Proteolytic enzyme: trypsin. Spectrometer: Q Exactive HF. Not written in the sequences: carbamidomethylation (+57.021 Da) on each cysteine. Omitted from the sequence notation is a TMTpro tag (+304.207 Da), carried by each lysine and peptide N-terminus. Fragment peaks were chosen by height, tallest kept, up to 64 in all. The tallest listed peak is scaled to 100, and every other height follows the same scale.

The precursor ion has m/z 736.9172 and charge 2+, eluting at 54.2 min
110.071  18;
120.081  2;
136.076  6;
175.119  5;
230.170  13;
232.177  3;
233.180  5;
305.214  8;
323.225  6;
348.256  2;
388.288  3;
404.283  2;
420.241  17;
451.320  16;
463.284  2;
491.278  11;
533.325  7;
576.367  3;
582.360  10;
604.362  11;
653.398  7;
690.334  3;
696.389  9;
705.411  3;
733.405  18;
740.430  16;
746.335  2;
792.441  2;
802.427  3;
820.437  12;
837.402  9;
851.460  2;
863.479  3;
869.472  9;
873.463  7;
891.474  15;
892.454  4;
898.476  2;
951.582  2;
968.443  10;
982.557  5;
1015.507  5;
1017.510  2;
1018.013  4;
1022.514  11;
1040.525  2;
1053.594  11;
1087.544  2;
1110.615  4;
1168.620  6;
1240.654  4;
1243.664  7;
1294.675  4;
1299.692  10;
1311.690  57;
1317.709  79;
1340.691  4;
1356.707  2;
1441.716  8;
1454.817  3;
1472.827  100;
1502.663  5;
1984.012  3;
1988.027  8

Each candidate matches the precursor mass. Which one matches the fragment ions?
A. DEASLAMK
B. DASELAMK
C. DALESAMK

DALESAMK, option C.

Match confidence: 99%
Peak labels: 305.214 intact tag; 420.241 b1; 451.320 y1; 463.284 a2; 491.278 b2; 576.367 a3; 582.360 y2; 604.362 b3; 653.398 y3; 705.411 a4; 733.405 b4; 740.430 y4; 792.441 a5; 802.427 b5-H2O; 820.437 b5; 851.460 y5-H2O; 863.479 a6; 869.472 y5; 873.463 b6-H2O; 891.474 b6; 982.557 y6; 1022.514 b7; 1053.594 y7; 1472.827 precursor